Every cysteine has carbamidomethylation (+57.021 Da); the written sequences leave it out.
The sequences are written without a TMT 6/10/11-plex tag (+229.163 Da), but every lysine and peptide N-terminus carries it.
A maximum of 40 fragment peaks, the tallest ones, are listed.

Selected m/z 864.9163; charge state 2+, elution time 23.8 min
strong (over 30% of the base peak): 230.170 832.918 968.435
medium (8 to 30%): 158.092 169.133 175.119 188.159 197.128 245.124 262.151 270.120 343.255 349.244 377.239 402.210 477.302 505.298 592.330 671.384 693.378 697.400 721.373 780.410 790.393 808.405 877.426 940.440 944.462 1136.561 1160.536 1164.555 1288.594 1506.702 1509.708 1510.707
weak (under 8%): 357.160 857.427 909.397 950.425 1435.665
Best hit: FQSESCPVVGM(ox)SR (near certain)
Formula: C69[13C]4H118N19[15N]O24S2; Backbone bonds with an ion: 9 of 12; Organism: Rattus norvegicus; Neutral mass: 1727.818 Da
Fragment matches:
158.092,y1-NH3+
169.133,PV-CO internal
175.119,y1+
197.128,PV internal
230.170,cleaved tag
245.124,y2-NH3+
262.151,y2+
349.244,a1+
357.160,CPV internal
377.239,b1+
402.210,y4-CH4SO+
477.302,a2+
505.298,b2+
592.330,b3+
693.378,a4+
697.400,y7-CH4SO+
721.373,b4+
780.410,a5+
790.393,b5-H2O+
808.405,b5+
832.918,precursor-CH4SO++
857.427,y8-CH4SO+
940.440,a6+
944.462,y9-CH4SO+
950.425,b6-H2O+
968.435,b6+
1136.561,a8+
1160.536,y11-CH4SO+
1164.555,b8+
1288.594,y12-CH4SO+

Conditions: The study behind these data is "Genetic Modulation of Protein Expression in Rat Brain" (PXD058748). Sample source (organism): Rattus norvegicus. Conditions of this sample: material: whole brain. The digest was prepared with trypsin. Precursors were fragmented using HCD; instrument: Orbitrap Fusion.